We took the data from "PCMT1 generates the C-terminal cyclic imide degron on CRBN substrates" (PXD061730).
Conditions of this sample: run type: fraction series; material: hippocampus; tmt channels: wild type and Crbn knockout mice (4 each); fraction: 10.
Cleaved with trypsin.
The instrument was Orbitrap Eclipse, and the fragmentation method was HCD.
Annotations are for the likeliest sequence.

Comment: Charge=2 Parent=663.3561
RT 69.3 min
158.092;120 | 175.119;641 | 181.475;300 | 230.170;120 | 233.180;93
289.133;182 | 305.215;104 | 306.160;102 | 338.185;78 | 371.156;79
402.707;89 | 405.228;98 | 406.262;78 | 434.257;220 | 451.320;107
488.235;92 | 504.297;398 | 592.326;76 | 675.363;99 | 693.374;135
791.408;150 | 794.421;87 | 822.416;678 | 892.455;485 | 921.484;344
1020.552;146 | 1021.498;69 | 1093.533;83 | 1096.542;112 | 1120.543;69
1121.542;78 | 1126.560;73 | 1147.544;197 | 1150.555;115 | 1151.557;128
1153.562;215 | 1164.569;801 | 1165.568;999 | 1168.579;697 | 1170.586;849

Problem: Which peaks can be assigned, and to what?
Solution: {"y1-NH3": 158.092, "y1": 175.119, "y2-NH3": 289.133, "tag ion": 305.215, "y2": 306.160, "y3": 405.228, "a1": 406.262, "b1": 434.257, "y4": 504.297, "b3": 592.326, "b4-H2O": 675.363, "b4": 693.374, "y7": 791.408, "a5": 794.421, "b5": 822.416, "y8": 892.455, "b6": 921.484, "b7": 1020.552}

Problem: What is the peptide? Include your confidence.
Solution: [TMTpro]-ETGTEVVMR
Match confidence: confident, 99%

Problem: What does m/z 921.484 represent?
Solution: Identity of m/z 921.484: b6 - the first 6 residues (ETGTEV), charge 1+.

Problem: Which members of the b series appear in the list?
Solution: b1, b3, b4, b5, b6 and b7.

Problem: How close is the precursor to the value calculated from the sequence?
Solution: The computed m/z is 663.3563; the error is therefore -0.4 ppm.